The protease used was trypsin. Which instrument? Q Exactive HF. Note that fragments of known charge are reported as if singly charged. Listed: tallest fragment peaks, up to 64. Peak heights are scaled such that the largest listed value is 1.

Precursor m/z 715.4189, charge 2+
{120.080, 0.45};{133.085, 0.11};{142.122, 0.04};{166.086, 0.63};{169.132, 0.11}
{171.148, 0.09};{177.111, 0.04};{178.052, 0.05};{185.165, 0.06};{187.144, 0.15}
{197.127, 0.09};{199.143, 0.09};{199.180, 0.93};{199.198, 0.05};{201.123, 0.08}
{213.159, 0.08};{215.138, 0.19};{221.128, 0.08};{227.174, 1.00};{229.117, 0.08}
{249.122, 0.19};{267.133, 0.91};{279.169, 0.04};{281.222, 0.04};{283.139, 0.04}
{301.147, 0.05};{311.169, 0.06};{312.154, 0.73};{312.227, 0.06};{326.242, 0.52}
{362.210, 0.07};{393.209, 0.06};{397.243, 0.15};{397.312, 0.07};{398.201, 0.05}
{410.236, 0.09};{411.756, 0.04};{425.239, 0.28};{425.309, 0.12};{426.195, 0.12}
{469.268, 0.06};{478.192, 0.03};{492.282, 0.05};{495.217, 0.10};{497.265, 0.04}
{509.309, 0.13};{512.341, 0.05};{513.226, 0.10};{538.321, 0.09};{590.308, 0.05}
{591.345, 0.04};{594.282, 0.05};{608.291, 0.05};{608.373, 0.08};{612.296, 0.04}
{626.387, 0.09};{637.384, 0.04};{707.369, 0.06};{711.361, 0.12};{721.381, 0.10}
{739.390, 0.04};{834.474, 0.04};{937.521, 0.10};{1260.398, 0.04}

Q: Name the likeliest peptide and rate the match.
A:
#1 IIVVSNPVDILTF - almost certain

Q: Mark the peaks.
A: b2 = 227.174, a2 = 199.180, y2 = 267.133, PVD internal = 312.154, y1 = 166.086, b3 = 326.242, F immonium = 120.080, PVDI internal = 425.239, LT internal = 215.138, y2-H2O = 249.122, LT-CO internal = 187.144, b4 = 425.309, NPVD internal = 426.195, PV-CO internal = 169.132, b9 = 937.521, VV-CO internal = 171.148, b6 = 626.387, PVDIL internal = 538.321, VV internal = 199.143, PV internal = 197.127, DI-CO internal = 201.123, b6-H2O = 608.373, DI internal = 229.117, IV internal = 213.159, a4 = 397.312, IV-CO internal = 185.165, IVV internal = 312.227, NPV internal = 311.169, VSN internal = 301.147, VSNP internal = 398.201, b5 = 512.341, VSN-H2O internal = 283.139

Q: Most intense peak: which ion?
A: The peak at m/z 227.174 comes from b2, that is, the first 2 residues (II), charge 1+.

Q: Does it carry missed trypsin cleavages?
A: Missed sites: 0.

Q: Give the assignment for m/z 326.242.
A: The signal at m/z 326.242 is annotated b3: the first 3 residues (IIV), charge 1+.